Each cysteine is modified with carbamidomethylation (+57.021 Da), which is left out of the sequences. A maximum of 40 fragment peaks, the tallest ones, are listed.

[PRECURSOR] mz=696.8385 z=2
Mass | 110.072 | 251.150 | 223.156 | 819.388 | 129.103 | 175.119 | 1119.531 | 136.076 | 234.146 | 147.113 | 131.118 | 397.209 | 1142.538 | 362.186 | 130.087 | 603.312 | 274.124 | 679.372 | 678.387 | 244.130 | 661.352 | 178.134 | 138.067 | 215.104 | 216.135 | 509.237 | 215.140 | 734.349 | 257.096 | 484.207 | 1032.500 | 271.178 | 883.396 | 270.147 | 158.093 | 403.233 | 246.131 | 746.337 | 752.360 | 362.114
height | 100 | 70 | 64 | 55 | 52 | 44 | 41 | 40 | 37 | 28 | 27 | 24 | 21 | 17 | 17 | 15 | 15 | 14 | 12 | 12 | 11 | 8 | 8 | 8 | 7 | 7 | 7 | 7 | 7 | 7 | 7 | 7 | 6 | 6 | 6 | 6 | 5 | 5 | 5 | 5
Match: HLEEKDMLYSK
Assignment confidence: 90%
Chemical formula: C61H97N15O20S
Precursor error: -9.4 ppm
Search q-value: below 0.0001
From protein: Eukaryotic translation initiation factor 5B (NCU05270, Q7S829)
Organism: Neurospora crassa
Peak identities:
ion	m/z
H immonium	110.072
y1-18	129.103
y1-17	130.087
Y immonium	136.076
y1	147.113
y2-18	216.135
a2	223.156
y2	234.146
internal-KD	244.130
b2	251.150
b3-18	362.186
y3	397.209
b4	509.237
b6-18	734.349
b6	752.360
b7	883.396
y9	1142.538

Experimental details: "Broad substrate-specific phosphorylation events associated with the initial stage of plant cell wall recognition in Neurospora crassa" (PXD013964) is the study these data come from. The sample analysed here came from Neurospora crassa. The enzyme used for digestion was trypsin. Acquisition instrument: Q Exactive.